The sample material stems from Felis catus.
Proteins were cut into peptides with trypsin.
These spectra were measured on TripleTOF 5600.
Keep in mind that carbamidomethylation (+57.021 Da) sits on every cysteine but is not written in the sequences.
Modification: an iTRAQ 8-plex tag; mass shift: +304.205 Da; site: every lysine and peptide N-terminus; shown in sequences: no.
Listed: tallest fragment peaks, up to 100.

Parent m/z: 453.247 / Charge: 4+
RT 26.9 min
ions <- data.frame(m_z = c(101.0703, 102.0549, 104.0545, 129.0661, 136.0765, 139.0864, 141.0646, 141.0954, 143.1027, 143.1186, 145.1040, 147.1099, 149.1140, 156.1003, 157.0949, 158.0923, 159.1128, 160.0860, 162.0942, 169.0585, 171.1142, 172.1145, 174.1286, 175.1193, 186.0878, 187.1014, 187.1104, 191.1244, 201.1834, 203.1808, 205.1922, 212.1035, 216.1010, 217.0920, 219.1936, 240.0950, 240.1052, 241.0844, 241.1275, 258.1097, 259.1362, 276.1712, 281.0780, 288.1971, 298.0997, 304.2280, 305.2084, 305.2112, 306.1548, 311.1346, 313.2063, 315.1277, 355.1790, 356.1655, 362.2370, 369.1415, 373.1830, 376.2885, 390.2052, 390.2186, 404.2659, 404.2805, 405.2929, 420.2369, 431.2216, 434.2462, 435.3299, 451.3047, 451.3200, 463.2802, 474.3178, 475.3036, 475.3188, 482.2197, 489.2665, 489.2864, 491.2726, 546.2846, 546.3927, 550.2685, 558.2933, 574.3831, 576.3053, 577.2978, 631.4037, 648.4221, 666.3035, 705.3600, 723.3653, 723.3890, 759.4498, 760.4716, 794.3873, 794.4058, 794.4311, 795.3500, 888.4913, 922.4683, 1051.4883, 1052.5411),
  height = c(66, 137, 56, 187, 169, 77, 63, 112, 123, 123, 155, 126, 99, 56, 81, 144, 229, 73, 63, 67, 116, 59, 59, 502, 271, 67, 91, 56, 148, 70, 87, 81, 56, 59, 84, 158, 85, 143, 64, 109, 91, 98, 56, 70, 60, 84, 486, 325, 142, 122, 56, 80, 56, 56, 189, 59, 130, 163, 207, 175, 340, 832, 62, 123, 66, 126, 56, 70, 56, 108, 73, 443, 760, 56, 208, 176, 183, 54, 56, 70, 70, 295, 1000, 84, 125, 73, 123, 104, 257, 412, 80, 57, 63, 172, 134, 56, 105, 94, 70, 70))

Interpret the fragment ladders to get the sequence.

In neutral form, the 4+ precursor at m/z 453.247 has a mass of 1808.959 Da.

With water plus a proton (19.018) as the starting point, the y ladder from the C-terminus reads:
y1 175.1193: +156.1015 = R
y2 276.1712: +101.0519 = T
y3 390.2052: +114.0340 = N
y4 489.2864: +99.0812 = V
y5 576.3053: +87.0189 = S
y6 723.3890: +147.0837 = F
y8 922.4683: +199.0793 = a gap that could be A + Q
What remains between the final y ion and the whole peptide (MH+)? 887.50 = an unread stretch

The b ions, taken from the N-terminus, build up from a proton (1.007):
b1 404.2805: +403.2732 = V with the terminal +304.21
b2 475.3188: +71.0383 = A
b3 574.3831: +99.0643 = V
b4 631.4037: +57.0206 = G

From b 631.4037, y 922.4683 and the neutral mass: 257.10 = a gap that could be A + W, or C(+57.02) + P, or E + Q

Sequence with mass gaps: VAVG{257.10}{199.0793}FSVNTR.

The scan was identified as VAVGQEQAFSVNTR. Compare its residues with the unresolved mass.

QE weighs 257.101, for the gap of 257.10.
QA weighs 199.096, for the gap of 199.0793.
Its calculated mass is 1808.969 Da, and the precursor gives 1808.959.

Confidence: very strong
Assignments: 576.31: y5, 404.28: b1, 475.32: b2, 175.12: y1, 723.39: y6, 305.21: intact tag, 574.38: b3, 390.21: y3, 489.29: y4, 794.41: y7, 376.29: a1, 158.09: y1-NH3, 102.05: imm. E, 373.18: y3-NH3, 631.40: b4, 705.36: y6-H2O, 276.17: y2, 922.47: y8, 259.14: y2-NH3, 315.13: internal GQE, 558.29: y5-H2O, 101.07: imm. Q, 546.39: a3